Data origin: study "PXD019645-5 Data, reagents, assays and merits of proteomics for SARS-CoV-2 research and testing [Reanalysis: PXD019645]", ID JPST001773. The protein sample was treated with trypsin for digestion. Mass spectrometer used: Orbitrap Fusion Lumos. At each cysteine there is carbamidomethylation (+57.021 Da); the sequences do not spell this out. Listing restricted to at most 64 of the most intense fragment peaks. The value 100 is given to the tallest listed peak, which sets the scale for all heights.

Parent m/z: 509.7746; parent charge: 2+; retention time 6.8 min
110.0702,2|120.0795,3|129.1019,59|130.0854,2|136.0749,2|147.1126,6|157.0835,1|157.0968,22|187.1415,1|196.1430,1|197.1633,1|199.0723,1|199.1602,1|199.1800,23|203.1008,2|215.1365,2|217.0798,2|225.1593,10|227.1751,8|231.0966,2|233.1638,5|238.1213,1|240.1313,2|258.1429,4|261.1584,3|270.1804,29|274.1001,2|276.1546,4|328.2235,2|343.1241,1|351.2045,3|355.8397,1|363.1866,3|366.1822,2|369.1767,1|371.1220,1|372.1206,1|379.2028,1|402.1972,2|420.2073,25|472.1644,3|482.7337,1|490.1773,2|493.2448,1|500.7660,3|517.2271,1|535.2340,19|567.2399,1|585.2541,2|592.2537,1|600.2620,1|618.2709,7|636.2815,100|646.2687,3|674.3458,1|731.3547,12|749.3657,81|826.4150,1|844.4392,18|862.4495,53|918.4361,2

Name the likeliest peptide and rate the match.
GVLLTDGSEK (0.99)

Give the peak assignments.
129.10 → a2
130.09 → y1-NH3
147.11 → y1
157.10 → b2
187.14 → int(LT-CO)
199.07 → int(TD-H2O)
199.18 → int(LL-CO)
215.14 → int(LT)
217.08 → int(TD)
227.18 → int(LL)
258.14 → y2-H2O
270.18 → b3
274.10 → int(TDG)
276.15 → y2
328.22 → int(LLT)
363.19 → y3
366.18 → y7-H2O²⁺
402.20 → y4-H2O
420.21 → y4
500.77 → precursor-H2O²⁺
517.23 → y5-H2O
535.23 → y5
618.27 → y6-H2O
636.28 → y6
731.35 → y7-H2O
749.37 → y7
844.44 → y8-H2O
862.45 → y8

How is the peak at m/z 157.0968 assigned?
Peak m/z 157.0968 -> b2: the first 2 residues (GV), charge 1+.